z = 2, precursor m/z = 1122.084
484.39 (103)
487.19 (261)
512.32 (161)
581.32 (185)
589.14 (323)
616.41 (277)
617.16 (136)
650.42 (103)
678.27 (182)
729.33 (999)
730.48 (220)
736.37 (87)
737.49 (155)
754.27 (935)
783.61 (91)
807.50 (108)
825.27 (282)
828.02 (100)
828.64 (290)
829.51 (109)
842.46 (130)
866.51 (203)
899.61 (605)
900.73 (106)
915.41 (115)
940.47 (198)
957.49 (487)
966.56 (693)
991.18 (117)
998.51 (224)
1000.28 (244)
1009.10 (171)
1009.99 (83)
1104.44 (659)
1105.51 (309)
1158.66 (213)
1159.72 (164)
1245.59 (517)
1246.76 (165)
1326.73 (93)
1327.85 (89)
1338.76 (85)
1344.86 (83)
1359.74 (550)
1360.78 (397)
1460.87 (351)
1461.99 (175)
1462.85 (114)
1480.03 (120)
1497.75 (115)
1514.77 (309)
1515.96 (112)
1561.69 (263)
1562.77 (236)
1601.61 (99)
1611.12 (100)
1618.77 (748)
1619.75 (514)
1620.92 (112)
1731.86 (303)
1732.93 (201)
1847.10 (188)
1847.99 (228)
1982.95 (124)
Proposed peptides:
- IIGIDLGTTNSC[Carbamidomethyl]VAVLEGGEPK (0.99)
Modifications: carbamidomethylation on C12
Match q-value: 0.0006
Protein match: Chaperone protein DnaK (dnaK, A0A7W0BYK5)
Species: Thermaerobacillus caldiproteolyticus
Observed mass: 2242.153 Da
Order not fixed by the main ion series: G3-D5, C12-V13, A14-V15, G18-K22
Ions assigned: 484.39: a5, 487.19: y5, 512.32: b5, 616.41: y6, 729.33: y7, 730.48: y7 13C, 866.51: b9-H2O, 899.61: y9, 900.73: y9 13C, 998.51: y10 or b10, 1009.10: y20^2+, 1158.66: y11, 1159.72: y11 13C, 1245.59: y12, 1246.76: y12 13C, 1326.73: b13-H2O, 1327.85: b13-H2O 13C, 1359.74: y13, 1360.78: y13 13C, 1460.87: y14, 1461.99: y14 13C, 1497.75: b15-NH3, 1514.77: b15, 1515.96: b15 13C, 1561.69: y15, 1562.77: y15 13C, 1618.77: y16, 1619.75: y16 13C, 1731.86: y17, 1732.93: y17 13C, 1982.95: b20-NH3

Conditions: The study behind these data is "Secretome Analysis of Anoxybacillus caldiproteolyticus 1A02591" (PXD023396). The sample analysed here came from Thermaerobacillus caldiproteolyticus. The sample: strain: 1A02591; material: culture supernatant (secretome); medium: casein medium (0.3% casein, 0.2% yeast extract, artificial seawater, pH 7.5); time: 12 h growth at 55°C; extract: TCA/acetone precipitated proteins, trypsin digest; genome: JAEILW000000000. The peptides result from digestion with trypsin. Acquired on LTQ Orbitrap Elite with CID. Fragment masses are of low resolution, good to about 0.5 m/z.